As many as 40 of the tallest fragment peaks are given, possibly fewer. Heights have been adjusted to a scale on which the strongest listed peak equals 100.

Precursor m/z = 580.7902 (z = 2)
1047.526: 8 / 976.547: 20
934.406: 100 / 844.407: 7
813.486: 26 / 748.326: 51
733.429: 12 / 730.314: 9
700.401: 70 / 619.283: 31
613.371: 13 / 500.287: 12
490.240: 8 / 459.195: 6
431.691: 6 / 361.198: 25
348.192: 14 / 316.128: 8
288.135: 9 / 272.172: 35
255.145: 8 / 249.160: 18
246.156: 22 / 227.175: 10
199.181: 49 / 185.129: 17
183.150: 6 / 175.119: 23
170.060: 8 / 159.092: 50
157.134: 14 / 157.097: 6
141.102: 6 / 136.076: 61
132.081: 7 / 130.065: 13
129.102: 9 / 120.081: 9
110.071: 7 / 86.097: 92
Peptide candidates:
1. LLWEEEWR [confident, 99%]
Mods: none; Chemical formula: C55H77N13O15; Calculated monoisotopic mass: 1159.5662 Da; Error: -0.3 ppm; Bond coverage: 6 of 7; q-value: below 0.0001; Protein's organism: Verticillium dahliae; Measured neutral mass: 1159.566 Da; Order taken from the database: none
Explained peaks: 934.406 y6+; 86.097 immonium L/I; 748.326 y5+; 159.092 immonium W; 199.181 a2+; 619.283 y4+; 361.198 y2+; 175.119 y1+; 227.175 b2+; 730.314 y5-H2O+; 288.135 int WE-CO; 490.240 y3+; 316.128 int WE; 459.195 y6-NH3++

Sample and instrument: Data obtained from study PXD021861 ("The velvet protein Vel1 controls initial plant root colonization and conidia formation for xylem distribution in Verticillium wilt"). Material from Verticillium dahliae JR2 was analysed. Sample details: strain: JR2; material: mycelium; medium: potato dextrose medium; time: 72 h growth; extract: GFP-Trap affinity pull-down. Digest: trypsin. The mass spectrometer was Q Exactive HF. Processing: isotope clusters collapsed and converted to charge 1; other peaks left as measured.